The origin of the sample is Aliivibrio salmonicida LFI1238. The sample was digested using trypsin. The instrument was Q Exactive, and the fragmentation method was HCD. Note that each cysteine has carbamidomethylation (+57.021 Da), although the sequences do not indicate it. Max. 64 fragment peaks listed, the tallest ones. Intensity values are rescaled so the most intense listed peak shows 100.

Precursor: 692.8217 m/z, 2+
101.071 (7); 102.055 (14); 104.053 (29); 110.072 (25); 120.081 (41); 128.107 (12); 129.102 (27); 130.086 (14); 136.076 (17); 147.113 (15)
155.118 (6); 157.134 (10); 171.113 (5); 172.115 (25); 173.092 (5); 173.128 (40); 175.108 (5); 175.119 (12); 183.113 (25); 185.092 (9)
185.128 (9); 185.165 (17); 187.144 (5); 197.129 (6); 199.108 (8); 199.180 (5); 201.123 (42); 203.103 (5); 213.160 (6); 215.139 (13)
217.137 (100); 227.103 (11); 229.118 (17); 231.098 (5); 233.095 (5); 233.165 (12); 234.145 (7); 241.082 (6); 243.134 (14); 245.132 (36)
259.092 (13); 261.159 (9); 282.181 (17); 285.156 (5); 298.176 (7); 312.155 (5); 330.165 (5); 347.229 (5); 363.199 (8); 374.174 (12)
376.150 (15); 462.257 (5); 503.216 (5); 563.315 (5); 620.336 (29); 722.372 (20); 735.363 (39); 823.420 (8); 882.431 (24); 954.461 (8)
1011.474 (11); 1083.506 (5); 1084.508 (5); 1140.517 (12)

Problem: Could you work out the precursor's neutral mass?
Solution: 1383.629 Da [(m/z − 1.00728) × 2].

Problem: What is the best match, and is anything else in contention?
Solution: MLEEFN(deam)GSLSTR
Confidence: secure
Runners-up: none close

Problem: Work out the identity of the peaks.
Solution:
175.119 → y1
363.199 → y3
563.315 → y5
620.336 → y6
735.363 → y7
882.431 → y8
1011.474 → y9
1140.517 → y10
245.132 → b2
374.174 → b3
503.216 → b4
217.137 → a2
102.055 → imm(E)
104.053 → imm(M)
120.081 → imm(F)

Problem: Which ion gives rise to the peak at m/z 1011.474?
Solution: The ion y9 accounts for m/z 1011.474: the last 9 residues (EFNGSLSTR), charge 1+.

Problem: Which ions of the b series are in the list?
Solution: b2, b3 and b4.